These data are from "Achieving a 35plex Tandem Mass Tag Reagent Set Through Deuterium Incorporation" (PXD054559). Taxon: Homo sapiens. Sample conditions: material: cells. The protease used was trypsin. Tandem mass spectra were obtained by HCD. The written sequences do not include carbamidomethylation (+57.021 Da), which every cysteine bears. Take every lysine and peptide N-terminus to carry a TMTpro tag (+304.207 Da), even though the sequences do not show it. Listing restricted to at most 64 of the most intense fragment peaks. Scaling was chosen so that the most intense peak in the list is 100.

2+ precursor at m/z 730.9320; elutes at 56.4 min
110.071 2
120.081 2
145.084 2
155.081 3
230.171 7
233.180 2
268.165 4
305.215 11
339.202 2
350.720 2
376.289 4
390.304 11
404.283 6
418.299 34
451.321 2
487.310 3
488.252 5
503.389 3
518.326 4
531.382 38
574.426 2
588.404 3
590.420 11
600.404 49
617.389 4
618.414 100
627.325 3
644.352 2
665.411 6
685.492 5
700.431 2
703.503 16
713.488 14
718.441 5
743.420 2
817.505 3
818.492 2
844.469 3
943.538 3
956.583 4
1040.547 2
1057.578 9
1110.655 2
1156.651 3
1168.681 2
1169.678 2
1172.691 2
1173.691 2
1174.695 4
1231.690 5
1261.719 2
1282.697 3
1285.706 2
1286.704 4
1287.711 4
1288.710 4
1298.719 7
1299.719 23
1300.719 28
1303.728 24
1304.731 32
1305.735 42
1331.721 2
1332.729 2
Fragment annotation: 305.215 whole tag | 376.289 a1 | 404.283 b1 | 487.310 b6^2 | 488.252 y5 | 518.326 b2 | 617.389 b3 | 627.325 y6-NH3 | 644.352 y6 | 700.431 b4-H2O | 718.441 b4 | 743.420 y7 | 817.505 b5 | 844.469 y8 | 943.538 y9 | 956.583 b6-NH3 | 1040.547 y10-NH3 | 1057.578 y10 | 1110.655 b8-NH3
Suggested sequence: VNVTVRPGLAM
Est. probability: 0.90
Modifications: only the fixed ones
Calculated monoisotopic mass: 1459.8506 Da
Error: -0.8 ppm
Cleavages seen: 6 of 10
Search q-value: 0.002
Neutral mass: 1459.849 Da
Stretches of unproven order: P7-M11